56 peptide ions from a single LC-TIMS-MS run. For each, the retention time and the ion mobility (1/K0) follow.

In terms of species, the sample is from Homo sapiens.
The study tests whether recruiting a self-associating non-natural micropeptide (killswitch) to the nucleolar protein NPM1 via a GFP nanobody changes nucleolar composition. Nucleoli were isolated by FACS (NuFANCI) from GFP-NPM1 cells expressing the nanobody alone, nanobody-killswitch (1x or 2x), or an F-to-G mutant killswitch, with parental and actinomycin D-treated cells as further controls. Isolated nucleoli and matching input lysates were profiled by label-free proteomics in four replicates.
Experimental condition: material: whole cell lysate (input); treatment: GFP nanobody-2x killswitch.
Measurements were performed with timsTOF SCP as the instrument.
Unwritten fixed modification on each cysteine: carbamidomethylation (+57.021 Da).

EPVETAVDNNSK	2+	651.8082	14.3	0.928
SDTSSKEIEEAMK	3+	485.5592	19.2	0.776
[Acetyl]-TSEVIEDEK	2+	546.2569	22.4	0.851
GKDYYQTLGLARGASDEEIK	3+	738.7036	30.4	1.022
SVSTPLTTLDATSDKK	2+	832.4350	29.3	1.103
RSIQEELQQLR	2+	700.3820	32.4	0.991
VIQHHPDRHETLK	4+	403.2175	10.7	0.728
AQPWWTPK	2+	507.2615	33.6	0.830
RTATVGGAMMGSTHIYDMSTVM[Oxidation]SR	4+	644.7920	33.1	0.919
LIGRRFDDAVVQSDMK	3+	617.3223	27.2	0.872
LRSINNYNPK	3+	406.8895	15.2	0.746
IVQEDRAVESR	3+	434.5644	12.2	0.747
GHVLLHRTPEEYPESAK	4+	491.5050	16.2	0.859
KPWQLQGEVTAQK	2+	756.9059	24.3	1.018
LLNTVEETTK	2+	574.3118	20.6	0.880
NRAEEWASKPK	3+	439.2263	12.0	0.744
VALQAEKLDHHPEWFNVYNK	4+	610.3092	35.5	0.864
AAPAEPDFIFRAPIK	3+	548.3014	42.1	0.832
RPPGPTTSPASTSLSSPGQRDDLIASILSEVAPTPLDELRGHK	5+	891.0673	57.1	1.035
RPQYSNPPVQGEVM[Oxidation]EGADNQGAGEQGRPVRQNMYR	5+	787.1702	21.5	0.983
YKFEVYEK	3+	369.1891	23.2	0.714
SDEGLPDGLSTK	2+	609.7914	25.6	0.907
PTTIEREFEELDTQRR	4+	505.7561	35.0	0.790
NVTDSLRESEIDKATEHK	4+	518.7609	22.1	0.763
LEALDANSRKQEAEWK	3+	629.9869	21.4	0.916
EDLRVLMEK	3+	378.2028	29.9	0.716
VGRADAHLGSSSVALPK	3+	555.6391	22.8	0.906
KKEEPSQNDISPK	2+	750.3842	11.2	0.992
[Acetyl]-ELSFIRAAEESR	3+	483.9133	32.5	0.756
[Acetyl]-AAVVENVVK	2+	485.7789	42.0	0.834
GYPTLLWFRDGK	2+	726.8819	44.7	1.027
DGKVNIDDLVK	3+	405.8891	31.1	0.785
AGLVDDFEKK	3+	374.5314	25.5	0.691
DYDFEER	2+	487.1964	20.2	0.834
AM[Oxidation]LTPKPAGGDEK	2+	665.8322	12.5	0.949
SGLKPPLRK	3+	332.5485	13.4	0.644
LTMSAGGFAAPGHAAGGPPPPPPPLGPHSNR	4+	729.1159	35.4	1.015
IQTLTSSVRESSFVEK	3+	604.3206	29.4	0.849
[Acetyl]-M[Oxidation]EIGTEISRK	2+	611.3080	22.8	0.939
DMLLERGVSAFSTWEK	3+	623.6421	48.2	0.889
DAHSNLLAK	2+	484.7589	15.0	0.841
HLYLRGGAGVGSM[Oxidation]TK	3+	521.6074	16.2	0.829
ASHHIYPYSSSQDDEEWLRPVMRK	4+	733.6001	32.5	0.941
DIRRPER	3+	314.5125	10.9	0.652
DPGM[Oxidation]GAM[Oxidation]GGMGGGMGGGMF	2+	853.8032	39.0	1.052
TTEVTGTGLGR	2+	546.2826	17.1	0.870
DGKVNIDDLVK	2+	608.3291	31.1	0.942
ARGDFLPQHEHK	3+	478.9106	12.8	0.785
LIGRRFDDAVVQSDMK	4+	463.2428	27.2	0.788
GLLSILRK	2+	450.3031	35.8	0.817
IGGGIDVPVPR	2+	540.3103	34.4	0.843
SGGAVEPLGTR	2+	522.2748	18.1	0.834
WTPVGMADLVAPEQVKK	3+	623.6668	43.4	0.908
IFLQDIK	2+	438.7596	34.3	0.801
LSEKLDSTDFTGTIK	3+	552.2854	31.6	0.828
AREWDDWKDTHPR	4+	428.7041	19.5	0.713